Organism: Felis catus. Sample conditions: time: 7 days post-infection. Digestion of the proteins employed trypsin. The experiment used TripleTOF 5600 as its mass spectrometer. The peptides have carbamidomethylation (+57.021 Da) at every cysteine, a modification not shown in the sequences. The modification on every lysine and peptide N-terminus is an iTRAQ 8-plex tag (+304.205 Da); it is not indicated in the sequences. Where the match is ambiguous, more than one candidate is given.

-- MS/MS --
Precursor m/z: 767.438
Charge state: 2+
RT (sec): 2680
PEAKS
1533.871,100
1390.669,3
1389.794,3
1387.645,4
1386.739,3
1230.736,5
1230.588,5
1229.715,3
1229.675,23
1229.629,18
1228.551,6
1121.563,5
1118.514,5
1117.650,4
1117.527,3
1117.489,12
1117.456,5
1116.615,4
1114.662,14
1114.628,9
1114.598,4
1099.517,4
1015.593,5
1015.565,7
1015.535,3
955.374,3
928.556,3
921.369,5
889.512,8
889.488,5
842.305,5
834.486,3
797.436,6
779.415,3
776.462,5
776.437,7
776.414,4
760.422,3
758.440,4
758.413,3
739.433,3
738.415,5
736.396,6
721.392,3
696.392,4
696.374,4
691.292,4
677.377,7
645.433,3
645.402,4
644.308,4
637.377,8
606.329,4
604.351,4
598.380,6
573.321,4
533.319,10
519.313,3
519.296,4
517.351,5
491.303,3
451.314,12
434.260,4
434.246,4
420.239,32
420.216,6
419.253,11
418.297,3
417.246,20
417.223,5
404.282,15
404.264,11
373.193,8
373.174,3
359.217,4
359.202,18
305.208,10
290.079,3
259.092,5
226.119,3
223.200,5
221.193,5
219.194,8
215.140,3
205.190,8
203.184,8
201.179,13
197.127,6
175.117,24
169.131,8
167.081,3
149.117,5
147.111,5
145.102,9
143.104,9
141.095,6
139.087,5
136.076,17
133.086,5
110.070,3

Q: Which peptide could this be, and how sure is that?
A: DVSAVLIDLER, firm

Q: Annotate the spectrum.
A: [(175.12, "y1"), (417.25, "y3"), (420.24, "b1"), (519.31, "b2"), (606.33, "b3"), (677.38, "b4"), (758.44, "y6"), (776.44, "b5"), (889.51, "b6"), (928.56, "y8"), (1015.57, "y9"), (1114.66, "y10"), (1117.65, "b8"), (1230.74, "b9"), (1533.87, "parent")]